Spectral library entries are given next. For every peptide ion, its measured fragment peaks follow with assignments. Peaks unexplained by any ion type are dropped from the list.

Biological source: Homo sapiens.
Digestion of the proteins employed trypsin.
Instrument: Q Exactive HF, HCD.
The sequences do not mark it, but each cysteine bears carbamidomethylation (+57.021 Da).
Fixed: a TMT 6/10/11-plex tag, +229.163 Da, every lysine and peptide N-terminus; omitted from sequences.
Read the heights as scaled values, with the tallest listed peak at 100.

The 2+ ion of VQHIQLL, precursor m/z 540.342
101.0712 30 immonium Q
110.0714 37 immonium H
132.1018 25 y1
230.1693 9 tag ion
245.1853 13 y2
329.2383 6 b1
354.2231 48 b4^2+
355.2331 21 y3-H2O
418.2524 100 b5^2+
457.2967 40 b2
474.7951 9 b6^2+
566.3610 13 a3
594.3554 85 b3
707.4395 22 b4
Assignment confidence: 98%

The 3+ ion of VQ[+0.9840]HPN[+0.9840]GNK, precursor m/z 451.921
110.0714 98 immonium H
213.0865 36 internal PN[+0.9840]
230.1694 32 tag ion
298.1738 12 b3^2+
329.2390 8 b1
376.2752 28 y1
380.2127 100 y5^2+
404.2115 35 b5^2+
458.2809 77 b2
490.3157 9 y2
547.3391 60 y3
567.3442 38 a3
595.3394 61 b3
662.3665 61 y4
Assignment confidence: 99%

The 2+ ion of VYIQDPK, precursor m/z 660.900
136.0748 2 immonium Y
230.1690 28 tag ion
301.2424 12 a1
329.2375 21 b1
376.2740 5 y1
464.3061 1 a2
473.3275 100 y2
492.3003 11 b2
577.3889 2 a3
588.3542 3 y3
605.3846 9 b3
716.4116 3 y4
733.4424 4 b4
829.4949 3 y5
848.4690 41 b5
992.5594 6 y6
Assignment confidence: 99%

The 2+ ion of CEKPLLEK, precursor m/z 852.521
230.1702 100 tag ion
376.2762 71 y1
390.2030 14 b1
505.3210 24 y2
519.2454 17 b2
593.4030 21 y6^2+
618.4035 10 y3
664.8878 14 b7^2+
828.5403 72 y5
843.5195 16 precursor-H2O^2+
844.0175 21 precursor-NH3^2+
876.5046 62 b3
1086.6405 16 b5
1185.7954 21 y6
1314.8463 9 y7
1328.7701 34 b7
Assignment confidence: 98%